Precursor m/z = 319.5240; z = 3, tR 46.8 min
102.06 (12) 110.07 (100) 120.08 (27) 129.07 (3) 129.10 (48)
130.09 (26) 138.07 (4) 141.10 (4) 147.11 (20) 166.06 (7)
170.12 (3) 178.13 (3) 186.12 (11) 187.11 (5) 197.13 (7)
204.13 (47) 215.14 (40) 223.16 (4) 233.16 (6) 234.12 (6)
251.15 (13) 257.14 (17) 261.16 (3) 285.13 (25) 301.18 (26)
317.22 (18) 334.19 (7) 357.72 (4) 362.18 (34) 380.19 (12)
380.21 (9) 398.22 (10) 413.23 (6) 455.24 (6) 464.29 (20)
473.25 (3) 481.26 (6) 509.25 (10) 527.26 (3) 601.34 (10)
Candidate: LELHFLGK [almost certain]
Elemental formula: C46H73N11O11; Calculated mass: 955.5491 Da; Matched intensity: 88%; Bond coverage: 6 of 7; Residues whose order the peaks leave open: L1-E2
Ions assigned:
- 102.06: immonium E
- 110.07: immonium H
- 120.08: immonium F
- 129.10: y1-H2O
- 130.09: y1-NH3
- 147.11: y1
- 186.12: y2-H2O
- 187.11: y2-NH3
- 204.13: y2
- 215.14: a2
- 223.16: int. LH-CO
- 233.16: int. FL-CO
- 251.15: int. LH
- 257.14: int. HF-CO
- 261.16: int. FL
- 285.13: int. HF
- 301.18: y5(2+)
- 317.22: y3
- 357.72: y6(2+)
- 362.18: int. ELH-H2O
- 380.19: int. ELH
- 398.22: int. LHF
- 413.23: y7-H2O(2+)
- 455.24: int. HFLG
- 464.29: y4
- 527.26: int. ELHF
- 601.34: y5

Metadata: The sample analysed here came from Synechococcus elongatus PCC 7942 = FACHB-805. Recorded for this sample: strain: PCC 7942; material: isolated thylakoid membranes; genotype: wild type; medium: BG11; treatment: growth light (40 µmol photons m-2 s-1); time: 14 days. Protease: trypsin. The instrument used was Q Exactive.